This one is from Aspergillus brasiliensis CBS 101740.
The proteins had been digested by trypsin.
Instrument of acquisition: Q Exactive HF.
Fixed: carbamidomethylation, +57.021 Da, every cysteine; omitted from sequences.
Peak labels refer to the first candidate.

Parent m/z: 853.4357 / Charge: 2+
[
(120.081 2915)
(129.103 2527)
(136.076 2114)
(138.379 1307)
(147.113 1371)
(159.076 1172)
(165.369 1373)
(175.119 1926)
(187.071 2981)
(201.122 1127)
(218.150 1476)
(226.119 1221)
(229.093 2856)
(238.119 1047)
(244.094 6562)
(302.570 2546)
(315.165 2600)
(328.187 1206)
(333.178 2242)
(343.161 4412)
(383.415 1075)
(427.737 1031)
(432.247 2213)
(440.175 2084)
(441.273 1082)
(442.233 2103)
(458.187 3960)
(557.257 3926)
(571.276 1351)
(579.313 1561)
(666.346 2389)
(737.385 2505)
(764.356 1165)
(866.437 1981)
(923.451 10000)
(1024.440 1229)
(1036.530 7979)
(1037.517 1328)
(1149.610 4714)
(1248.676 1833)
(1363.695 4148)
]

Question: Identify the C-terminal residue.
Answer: Lysine, symbol K.

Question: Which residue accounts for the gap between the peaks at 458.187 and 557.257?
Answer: The match is valine (V): gap 99.070, residue mass 99.068.

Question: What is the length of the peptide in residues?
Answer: A total of 17 residues.

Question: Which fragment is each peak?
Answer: {"120.081": "imm. F", "129.103": "y1-H2O", "147.113": "y1", "159.076": "a2", "187.071": "b2", "201.122": "y2-NH3", "218.150": "y2", "244.094": "b3", "315.165": "y3-H2O", "328.187": "internal DVI", "333.178": "y3", "343.161": "b4", "432.247": "y4", "440.175": "b5-H2O", "441.273": "internal DVII", "458.187": "b5", "557.257": "b6", "579.313": "y5", "666.346": "y6", "737.385": "y7", "866.437": "y8", "923.451": "y9", "1036.530": "y10", "1149.610": "y11", "1248.676": "y12", "1363.695": "y13"}

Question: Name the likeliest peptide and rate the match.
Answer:
- DAGVDVIIGEASFVDAK | 99%

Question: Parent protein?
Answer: FAD/NAD(P)-binding domain-containing protein (ASPBRDRAFT_56657, A0A1L9UDZ1), residues 118 to 134.

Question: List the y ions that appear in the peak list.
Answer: y1, y2, y3, y4, y5, y6, y7, y8, y9, y10, y11, y12 and y13.

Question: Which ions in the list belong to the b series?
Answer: b2, b3, b4, b5 and b6.

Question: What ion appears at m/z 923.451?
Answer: That peak, m/z 923.451, is y9: the last 9 residues (GEASFVDAK), charge 1+.